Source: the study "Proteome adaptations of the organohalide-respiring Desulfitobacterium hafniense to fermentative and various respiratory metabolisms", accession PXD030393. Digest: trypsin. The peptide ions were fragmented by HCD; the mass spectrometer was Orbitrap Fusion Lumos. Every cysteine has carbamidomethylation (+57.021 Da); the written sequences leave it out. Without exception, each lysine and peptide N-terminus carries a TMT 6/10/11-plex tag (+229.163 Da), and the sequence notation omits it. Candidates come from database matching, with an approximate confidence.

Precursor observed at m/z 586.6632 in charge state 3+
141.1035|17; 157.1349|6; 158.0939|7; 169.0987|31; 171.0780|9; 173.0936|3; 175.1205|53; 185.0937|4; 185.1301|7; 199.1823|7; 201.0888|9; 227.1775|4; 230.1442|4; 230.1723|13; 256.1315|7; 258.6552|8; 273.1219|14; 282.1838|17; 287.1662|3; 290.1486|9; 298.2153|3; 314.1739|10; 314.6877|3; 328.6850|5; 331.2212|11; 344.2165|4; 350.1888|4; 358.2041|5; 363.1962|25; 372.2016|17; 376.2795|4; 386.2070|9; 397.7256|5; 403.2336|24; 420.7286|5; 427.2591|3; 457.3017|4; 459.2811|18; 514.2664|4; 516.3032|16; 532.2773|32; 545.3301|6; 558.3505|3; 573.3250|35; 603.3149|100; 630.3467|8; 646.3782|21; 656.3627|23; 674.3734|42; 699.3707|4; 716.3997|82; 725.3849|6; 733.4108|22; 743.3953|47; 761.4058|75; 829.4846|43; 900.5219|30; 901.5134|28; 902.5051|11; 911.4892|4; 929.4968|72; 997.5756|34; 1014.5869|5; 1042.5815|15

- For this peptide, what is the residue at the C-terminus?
  Arginine (R).

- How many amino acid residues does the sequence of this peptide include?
  15 residues long.

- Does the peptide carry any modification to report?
  No reportable modification.

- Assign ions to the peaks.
  int PA-CO	141.1035
int AL-CO	157.1349
y_1-NH3	158.0939
int PA	169.0987
int AE-CO	173.0936
y_1	175.1205
int SP	185.0937
int AL	185.1301
int LL-CO	199.1823
int AE	201.0888
int LL	227.1775
cleaved tag	230.1723
int SPA	256.1315
y_2-NH3	273.1219
int PAL	282.1838
y_2	290.1486
int ALL	298.2153
int LAE	314.1739
b_1	331.2212
y_6-NH3(2+)	350.1888
y_3-NH3	386.2070
y_3	403.2336
int LLAE	427.2591
b_2	459.2811
y_4-H2O	514.2664
b_3	516.3032
y_4	532.2773
a_4	545.3301
b_4	573.3250
y_5	603.3149
a_5	646.3782
b_5-H2O	656.3627
b_5	674.3734
y_6-NH3	699.3707
y_6	716.3997
a_6	733.4108
b_6-H2O	743.3953
b_6	761.4058
y_7	829.4846
y_8	900.5219
b_8-H2O	911.4892
b_8	929.4968
y_9	997.5756
a_9	1014.5869
b_9	1042.5815

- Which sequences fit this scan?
  TQGGTSPALLAELDR
Match probability: 0.99

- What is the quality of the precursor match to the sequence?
  Calculated m/z: 586.6580; error: +8.8 ppm.

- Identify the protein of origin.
  DUF881 domain-containing protein (Dhaf_0148, B8FZD3), residues 75 to 89.

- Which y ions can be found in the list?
  y1, y2, y3, y4, y5, y6, y7, y8 and y9.

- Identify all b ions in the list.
  b1, b2, b3, b4, b5, b6, b8 and b9.